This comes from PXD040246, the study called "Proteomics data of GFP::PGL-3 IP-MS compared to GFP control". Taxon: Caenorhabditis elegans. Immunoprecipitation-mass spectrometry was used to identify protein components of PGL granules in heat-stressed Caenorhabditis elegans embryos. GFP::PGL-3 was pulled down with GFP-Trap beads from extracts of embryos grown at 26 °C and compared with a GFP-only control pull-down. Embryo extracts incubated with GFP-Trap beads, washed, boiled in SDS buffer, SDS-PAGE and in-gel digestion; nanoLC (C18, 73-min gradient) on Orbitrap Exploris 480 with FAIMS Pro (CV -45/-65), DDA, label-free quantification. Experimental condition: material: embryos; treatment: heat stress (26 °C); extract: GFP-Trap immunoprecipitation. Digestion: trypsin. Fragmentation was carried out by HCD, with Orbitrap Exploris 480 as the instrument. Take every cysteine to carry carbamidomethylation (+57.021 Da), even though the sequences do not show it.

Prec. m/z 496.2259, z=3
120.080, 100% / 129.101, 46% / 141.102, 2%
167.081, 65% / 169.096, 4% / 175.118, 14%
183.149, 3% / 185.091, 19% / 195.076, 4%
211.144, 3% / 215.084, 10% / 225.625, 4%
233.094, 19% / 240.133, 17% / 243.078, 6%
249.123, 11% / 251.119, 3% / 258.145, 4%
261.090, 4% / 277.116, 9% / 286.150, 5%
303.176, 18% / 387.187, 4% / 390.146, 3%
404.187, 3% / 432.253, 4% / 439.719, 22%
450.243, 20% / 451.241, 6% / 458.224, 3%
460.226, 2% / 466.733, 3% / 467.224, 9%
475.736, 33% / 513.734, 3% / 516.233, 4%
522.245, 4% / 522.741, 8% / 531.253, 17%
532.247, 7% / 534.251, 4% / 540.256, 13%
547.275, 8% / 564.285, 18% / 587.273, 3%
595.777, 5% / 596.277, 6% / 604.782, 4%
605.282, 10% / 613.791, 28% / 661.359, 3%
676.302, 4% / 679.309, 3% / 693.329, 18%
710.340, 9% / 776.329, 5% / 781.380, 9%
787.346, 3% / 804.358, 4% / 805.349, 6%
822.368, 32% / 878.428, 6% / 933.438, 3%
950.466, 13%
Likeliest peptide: EMFEKEENFQR (0.99)
Mods: none
Molecular formula: C64H95N17O22S
Precursor mass error: +0.0 ppm
Intensity explained: 63%
Species: Caenorhabditis elegans
Measured neutral mass: 1485.656 Da
Order taken from the database: none
Marked peaks: 175.118: y1 | 303.176: y2 | 450.243: y3 | 225.625: y3^2 | 564.285: y4 | 693.329: y5 | 822.368: y6 | 950.466: y7 | 475.736: y7^2 | 540.256: y8^2 | 613.791: y9^2 | 679.309: y10^2 | 261.090: b2 | 286.150: y2-NH3 | 676.302: y5-NH3 | 804.358: y6-H2O | 805.349: y6-NH3 | 933.438: y7-NH3 | 466.733: y7-H2O^2 | 467.224: y7-NH3^2 | 531.253: y8-H2O^2 | 604.782: y9-H2O^2 | 605.282: y9-NH3^2 | 243.078: b2-H2O | 390.146: b3-H2O | 776.329: b6-H2O | 233.094: a2 | 240.133: internal EK-H2O | 249.123: internal FE-CO | 258.145: internal EK | 277.116: internal FE | 387.187: internal EKE | 534.251: internal FEKE | 120.080: F immonium